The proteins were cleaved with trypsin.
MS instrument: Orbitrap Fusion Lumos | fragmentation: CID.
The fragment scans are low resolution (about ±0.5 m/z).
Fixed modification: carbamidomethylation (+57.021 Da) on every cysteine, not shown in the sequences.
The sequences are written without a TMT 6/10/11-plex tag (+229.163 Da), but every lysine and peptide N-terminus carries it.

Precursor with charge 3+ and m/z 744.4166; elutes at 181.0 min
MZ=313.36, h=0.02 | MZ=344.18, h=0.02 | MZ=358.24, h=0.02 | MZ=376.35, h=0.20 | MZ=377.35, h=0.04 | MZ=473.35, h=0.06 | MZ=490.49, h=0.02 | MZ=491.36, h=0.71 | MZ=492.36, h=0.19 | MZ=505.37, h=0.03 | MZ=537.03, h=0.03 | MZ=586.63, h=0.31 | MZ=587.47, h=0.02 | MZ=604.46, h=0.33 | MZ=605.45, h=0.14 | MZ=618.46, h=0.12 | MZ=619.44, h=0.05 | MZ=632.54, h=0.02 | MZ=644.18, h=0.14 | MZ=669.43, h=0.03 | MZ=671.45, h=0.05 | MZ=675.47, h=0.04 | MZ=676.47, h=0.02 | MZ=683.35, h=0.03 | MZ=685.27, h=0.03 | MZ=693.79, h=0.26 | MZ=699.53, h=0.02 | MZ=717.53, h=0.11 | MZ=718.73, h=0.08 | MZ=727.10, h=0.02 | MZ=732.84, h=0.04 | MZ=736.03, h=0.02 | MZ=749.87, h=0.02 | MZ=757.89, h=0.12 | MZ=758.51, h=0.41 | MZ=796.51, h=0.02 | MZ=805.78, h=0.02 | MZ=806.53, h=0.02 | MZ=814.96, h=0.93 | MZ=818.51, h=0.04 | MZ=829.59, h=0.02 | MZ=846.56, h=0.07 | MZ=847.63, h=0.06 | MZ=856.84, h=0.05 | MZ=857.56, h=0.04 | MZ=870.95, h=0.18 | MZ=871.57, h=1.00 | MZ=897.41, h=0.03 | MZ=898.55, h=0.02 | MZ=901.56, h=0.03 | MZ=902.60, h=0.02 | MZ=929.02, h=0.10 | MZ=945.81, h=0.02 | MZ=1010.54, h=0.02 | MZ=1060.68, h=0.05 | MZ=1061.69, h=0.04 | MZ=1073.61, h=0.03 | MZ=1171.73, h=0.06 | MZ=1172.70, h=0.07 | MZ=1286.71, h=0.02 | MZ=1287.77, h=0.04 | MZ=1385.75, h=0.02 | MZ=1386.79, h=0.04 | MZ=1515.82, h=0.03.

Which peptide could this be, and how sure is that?
QFLGPEGNVDVELIDK
Est. probability: 99%

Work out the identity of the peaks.
376.35 = y1, 377.35 = y1 isotope, 491.36 = y2, 492.36 = y2 isotope, 505.37 = b2, 537.03 = b8^2+, 586.63 = b9^2+, 604.46 = y3, 605.45 = y3 isotope, 618.46 = b3, 619.44 = b3 isotope, 644.18 = b10^2+, 675.47 = b4, 676.47 = b4 isotope, 693.79 = b11^2+, 699.53 = y4-H2O, 717.53 = y4, 757.89 = b12^2+, 846.56 = y5, 870.95 = b14^2+, 901.56 = b6, 902.60 = b6 isotope, 1060.68 = y7, 1171.73 = b9, 1286.71 = b10, 1385.75 = b11

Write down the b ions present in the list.
b2, b3, b4, b6, b8, b9, b10, b11, b12 and b14.

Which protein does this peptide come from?
Caspase recruitment domain-containing protein 8 (CARD8, Q9Y2G2), residues 160 to 175.